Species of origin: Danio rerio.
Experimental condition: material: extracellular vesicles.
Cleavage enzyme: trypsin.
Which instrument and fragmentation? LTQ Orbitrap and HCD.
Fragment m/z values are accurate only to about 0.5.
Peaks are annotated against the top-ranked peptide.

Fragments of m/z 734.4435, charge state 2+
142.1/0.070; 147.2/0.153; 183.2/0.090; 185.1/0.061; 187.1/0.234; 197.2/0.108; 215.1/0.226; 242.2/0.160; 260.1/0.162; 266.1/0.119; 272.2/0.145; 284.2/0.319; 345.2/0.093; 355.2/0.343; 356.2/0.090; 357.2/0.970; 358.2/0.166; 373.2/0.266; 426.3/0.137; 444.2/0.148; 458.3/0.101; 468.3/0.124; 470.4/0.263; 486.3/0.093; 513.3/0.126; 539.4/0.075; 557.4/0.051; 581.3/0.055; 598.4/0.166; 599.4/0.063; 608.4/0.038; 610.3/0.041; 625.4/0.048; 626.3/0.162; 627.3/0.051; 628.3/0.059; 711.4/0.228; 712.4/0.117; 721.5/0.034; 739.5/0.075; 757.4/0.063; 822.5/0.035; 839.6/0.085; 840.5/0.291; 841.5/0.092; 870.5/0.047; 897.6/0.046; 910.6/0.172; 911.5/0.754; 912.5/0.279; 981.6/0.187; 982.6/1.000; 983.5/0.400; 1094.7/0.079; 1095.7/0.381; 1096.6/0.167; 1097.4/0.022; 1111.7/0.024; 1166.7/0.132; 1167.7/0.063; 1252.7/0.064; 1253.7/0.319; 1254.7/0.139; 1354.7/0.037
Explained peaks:
147.2	y1
260.1	y2
357.2	y3
470.4	y4
598.4	y5
711.4	y6
840.5	y7
911.5	y8
982.6	y9
1095.7	y10
1166.7	y11
1253.7	y12
1354.7	y13
215.1	b2
373.2	b4
486.3	b5
557.4	b6
628.3	b7
757.4	b8
870.5	b9
1111.7	b11
242.2	y2-H2O
581.3	y5-NH3
822.5	y7-H2O
197.2	b2-H2O
284.2	b3-H2O
355.2	b4-H2O
468.3	b5-H2O
539.4	b6-H2O
610.3	b7-H2O
739.5	b8-H2O
981.6	b10-NH3
1094.7	b11-NH3
187.1	a2
345.2	a4
458.3	a5
356.2	b4-H2O isotope
358.2	y3 isotope
599.4	y5 isotope
712.4	y6 isotope
841.5	y7 isotope
912.5	y8 isotope
983.5	y9 isotope
1096.6	y10 isotope
1167.7	y11 isotope
1254.7	y12 isotope
Ranked matches:
- LTSALAAQ(deam)LQIPIK: high, 98%
Monoisotopic mass: 1466.8708 Da
Precursor error: +1.1 ppm
Explained intensity: 85%
Neutral mass: 1466.872 Da
Stretches of unproven order: none